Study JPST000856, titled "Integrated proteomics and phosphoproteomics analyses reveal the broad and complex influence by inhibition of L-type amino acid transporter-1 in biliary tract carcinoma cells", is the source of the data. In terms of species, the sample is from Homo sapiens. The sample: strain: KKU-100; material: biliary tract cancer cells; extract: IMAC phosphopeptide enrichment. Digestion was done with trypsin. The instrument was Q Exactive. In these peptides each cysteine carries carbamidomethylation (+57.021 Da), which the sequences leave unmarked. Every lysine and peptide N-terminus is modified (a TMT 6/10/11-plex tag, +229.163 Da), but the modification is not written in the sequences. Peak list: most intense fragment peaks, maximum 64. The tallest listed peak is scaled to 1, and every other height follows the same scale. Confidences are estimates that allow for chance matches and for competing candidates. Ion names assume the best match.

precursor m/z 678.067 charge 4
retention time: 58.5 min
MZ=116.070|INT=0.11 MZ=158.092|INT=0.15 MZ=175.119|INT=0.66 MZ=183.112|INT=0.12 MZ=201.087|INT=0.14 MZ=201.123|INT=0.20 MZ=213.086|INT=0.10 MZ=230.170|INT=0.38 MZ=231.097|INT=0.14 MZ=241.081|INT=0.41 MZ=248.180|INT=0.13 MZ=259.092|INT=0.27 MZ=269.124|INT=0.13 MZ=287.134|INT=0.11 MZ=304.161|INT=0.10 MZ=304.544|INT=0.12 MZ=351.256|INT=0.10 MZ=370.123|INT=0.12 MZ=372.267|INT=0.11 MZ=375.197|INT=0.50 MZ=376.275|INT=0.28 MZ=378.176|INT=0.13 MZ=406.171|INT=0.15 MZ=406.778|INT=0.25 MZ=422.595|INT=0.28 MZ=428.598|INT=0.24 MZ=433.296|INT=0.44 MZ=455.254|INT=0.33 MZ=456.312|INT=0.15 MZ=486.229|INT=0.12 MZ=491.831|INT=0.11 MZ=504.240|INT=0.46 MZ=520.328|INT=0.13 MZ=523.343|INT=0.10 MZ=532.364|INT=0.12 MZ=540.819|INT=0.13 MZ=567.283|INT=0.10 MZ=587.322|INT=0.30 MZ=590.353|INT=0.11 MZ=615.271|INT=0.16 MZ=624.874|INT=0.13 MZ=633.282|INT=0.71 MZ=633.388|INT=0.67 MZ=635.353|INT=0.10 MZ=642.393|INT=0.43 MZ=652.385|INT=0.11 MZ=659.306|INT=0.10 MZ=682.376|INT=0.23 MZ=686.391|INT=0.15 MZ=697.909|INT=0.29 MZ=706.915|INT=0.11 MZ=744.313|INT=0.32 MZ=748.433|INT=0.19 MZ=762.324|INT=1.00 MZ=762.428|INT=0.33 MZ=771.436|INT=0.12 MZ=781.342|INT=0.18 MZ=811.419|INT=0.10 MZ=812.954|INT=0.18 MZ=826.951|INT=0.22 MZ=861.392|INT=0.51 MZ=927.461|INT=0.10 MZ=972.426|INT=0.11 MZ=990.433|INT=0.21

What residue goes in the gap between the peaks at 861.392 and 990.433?
They sit 129.041 apart, and that matches glutamate (E) (residue mass 129.043).

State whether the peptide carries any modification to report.
Yes. Mods: phosphorylation on S3 and phosphorylation on S7.

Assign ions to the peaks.
175.119 = y_1 +R, 304.161 = y_2 +E, 375.197 = y_3 +A, 504.240 = y_4 +E, 633.282 = y_5 +E, 762.324 = y_6 +E, 861.392 = y_7 +V, 990.433 = y_8 +E, 372.267 = b_2^2+ +KR, 540.819 = b_5^2+ +S[Phospho]VA, 590.353 = b_6^2+ +V, 158.092 = y_1-NH3, 287.134 = y_2-NH3, 486.229 = y_4-H2O, 615.271 = y_5-H2O, 744.313 = y_6-H2O, 972.426 = y_8-H2O, 406.778 = b_3-H3PO4^2+, 456.312 = b_4-H3PO4^2+, 491.831 = b_5-H3PO4^2+, 682.376 = b_8-H3PO4^2+, 811.419 = b_10-H3PO4^2+, 201.087 = internal EA, 231.097 = internal EE-CO, 241.081 = internal EE-H2O, 259.092 = internal EE, 230.170 = cleaved tag

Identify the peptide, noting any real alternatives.
KRS[Phospho]VAVS[Phospho]DEEEVEEEAER - 99%

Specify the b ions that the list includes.
b2, b5 and b6.

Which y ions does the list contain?
y1, y2, y3, y4, y5, y6, y7 and y8.

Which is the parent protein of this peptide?
ATPase MORC2 (MORC2, Q9Y6X9), residues 737 to 754.